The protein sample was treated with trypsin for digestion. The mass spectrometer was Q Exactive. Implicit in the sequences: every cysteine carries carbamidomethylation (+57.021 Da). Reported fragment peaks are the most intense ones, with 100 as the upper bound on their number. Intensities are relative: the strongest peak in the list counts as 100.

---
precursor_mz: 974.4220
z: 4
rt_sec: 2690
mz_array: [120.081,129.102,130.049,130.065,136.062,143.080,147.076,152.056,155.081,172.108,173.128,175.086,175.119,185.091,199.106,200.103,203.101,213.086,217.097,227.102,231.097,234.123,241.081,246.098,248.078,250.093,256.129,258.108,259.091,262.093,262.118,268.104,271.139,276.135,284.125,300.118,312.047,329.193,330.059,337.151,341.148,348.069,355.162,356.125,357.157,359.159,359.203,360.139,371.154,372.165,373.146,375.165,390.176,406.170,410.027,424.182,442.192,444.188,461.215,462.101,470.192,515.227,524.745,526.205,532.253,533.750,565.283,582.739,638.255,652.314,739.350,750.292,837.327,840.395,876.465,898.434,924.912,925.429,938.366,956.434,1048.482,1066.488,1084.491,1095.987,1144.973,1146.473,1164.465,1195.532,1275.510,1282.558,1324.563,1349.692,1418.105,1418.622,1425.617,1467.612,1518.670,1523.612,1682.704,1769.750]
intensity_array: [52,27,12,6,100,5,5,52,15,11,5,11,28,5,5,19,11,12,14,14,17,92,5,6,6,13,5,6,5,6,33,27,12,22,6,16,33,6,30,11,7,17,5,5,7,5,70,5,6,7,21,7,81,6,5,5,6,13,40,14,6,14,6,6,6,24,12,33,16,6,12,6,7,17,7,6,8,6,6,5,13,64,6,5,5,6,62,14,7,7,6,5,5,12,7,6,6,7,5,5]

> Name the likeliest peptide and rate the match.
NFQAATESISNSENIHNGSLEQTEEPETSSHS(ph)PSR (prob. 98%)

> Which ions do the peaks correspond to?
mz,ion
120.081,imm. F
143.080,int AA
172.108,int QA-CO
175.119,y1
185.091,int PS
199.106,int EP-CO
200.103,int QA
203.101,int TE-CO
213.086,int TE-H2O
227.102,int EP
231.097,int TE
234.123,a2
241.081,int EE-H2O
258.108,int EQ
259.091,int EE
262.118,b2
271.139,int QAA
276.135,int FQ
359.203,y3
360.139,int TEE
372.165,b3-H2O
373.146,b3-NH3
390.176,b3
444.188,b4-NH3
461.215,b4
515.227,b5-NH3
526.205,y4
532.253,b5
533.750,y10-H3PO4^2
565.283,y5-H3PO4
582.739,y10^2
638.255,y11-H2O^2
652.314,y6-H3PO4
739.350,y7-H3PO4
750.292,y6
837.327,y7
840.395,y8-H3PO4
938.366,y8
1066.488,y10-H3PO4
1095.987,y20-H3PO4^2
1144.973,y20^2
1146.473,y10-H2O
1164.465,y10
1195.532,y11-H3PO4
1275.510,y11-H2O
1324.563,y12-H3PO4
1418.105,y26-H3PO4^2
1425.617,y13-H3PO4
1523.612,y13
1682.704,y15-H3PO4

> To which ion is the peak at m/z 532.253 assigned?
The ion at m/z 532.253 is b5, corresponding to the first 5 residues (NFQAA), charge 1+.

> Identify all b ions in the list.
b2, b3, b4 and b5.

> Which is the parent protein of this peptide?
Protein FAM193A (Fam193a, Q8CGI1), residues 960 to 994.